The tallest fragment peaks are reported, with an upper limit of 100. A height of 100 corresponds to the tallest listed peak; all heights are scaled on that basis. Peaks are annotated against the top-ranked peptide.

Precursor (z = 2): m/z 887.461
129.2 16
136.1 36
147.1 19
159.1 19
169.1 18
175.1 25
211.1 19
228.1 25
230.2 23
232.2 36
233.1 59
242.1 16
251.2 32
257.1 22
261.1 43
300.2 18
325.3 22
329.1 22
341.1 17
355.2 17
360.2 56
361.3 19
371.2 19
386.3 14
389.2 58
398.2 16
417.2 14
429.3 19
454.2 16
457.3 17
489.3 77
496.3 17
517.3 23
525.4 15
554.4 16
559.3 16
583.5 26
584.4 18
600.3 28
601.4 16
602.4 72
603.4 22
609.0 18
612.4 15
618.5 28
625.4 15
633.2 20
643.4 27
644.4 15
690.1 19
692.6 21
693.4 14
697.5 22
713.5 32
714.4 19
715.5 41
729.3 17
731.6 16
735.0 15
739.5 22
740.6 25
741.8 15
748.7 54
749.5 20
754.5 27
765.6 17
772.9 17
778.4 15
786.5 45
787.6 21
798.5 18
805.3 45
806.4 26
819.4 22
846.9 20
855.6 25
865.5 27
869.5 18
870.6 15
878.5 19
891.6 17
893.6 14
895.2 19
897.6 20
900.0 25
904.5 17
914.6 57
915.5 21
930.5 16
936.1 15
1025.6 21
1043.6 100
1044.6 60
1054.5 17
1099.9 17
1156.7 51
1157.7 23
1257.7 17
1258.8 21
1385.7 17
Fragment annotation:
y1: 175.1
y2: 232.2
y3: 360.2
y4: 489.3
y5: 602.4
y6: 715.5
y7: 786.5
y8: 914.6
y9: 1043.6
y10: 1156.7
y11: 1257.7
y12: 1385.7
b2: 261.1
b3: 389.2
b4: 517.3
b5: 618.5
b6: 731.6
y9-H2O: 1025.6
b3-H2O: 371.2
b5-H2O: 600.3
a2: 233.1
precursor-H2O++: 878.5
y3 isotope: 361.3
y5 isotope: 603.4
y7 isotope: 787.6
y8 isotope: 915.5
y9 isotope: 1044.6
y10 isotope: 1157.7
Putative peptide: M(+15.99)LQQTIEQALLEQGR [99%]
Theoretical neutral mass: 1772.9091 Da | Precursor neutral mass: 1772.907 Da | Order not fixed by the main ion series: M1-L2

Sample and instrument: Proteins were cut into peptides with trypsin. Peptides were fragmented with HCD and the spectra were recorded on Orbitrap Fusion. Fragment tolerance: 0.5 m/z.